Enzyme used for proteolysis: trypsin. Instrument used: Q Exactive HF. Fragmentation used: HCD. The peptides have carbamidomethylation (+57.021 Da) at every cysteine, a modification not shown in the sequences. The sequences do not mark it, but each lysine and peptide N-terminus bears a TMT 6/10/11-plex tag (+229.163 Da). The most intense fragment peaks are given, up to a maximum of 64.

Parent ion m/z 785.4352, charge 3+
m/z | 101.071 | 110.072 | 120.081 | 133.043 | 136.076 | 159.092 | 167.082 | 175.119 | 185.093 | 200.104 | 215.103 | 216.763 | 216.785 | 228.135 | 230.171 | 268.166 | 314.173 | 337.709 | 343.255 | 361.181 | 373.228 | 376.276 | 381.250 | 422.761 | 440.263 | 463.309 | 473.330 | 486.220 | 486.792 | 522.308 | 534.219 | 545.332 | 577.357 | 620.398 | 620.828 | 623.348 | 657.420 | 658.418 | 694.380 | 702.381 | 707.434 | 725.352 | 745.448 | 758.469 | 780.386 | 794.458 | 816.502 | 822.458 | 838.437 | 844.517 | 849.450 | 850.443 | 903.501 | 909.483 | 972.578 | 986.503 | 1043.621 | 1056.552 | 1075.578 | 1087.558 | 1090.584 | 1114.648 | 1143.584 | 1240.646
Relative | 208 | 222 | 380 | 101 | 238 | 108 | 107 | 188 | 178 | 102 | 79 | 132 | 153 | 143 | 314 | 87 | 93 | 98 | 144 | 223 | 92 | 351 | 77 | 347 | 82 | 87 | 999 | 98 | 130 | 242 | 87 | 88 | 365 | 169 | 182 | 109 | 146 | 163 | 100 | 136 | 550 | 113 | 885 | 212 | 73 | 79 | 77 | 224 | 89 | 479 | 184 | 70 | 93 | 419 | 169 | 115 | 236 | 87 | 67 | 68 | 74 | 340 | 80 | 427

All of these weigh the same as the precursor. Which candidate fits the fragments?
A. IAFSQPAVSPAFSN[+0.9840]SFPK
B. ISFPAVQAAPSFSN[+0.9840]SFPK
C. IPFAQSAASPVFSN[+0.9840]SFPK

B (ISFPAVQAAPSFSN[+0.9840]SFPK). Totals of matched b and y ions: 9 for A, 17 for B and 9 for C.

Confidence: 0.99
Explained peaks: y2 at 473.330, b5 at 745.448, y4 at 707.434, b6 at 844.517, y9 at 1240.646, y6 at 909.483, immonium F at 120.081, b3 at 577.357, y1 at 376.276, b9 at 1114.648, tag ion at 230.171, b8 at 1043.621, y5 at 822.458, immonium Q at 101.071, y9²⁺ at 620.828, int(PS) at 185.093, b7 at 972.578, y3 at 620.398, b1 at 343.255, int(VQ) at 228.135, int(PS-H2O) at 167.082, int(QA) at 200.104, y7 at 1056.552, int(PSFSN[+0.9840]) at 534.219, int(PAV) at 268.166, y8 at 1143.584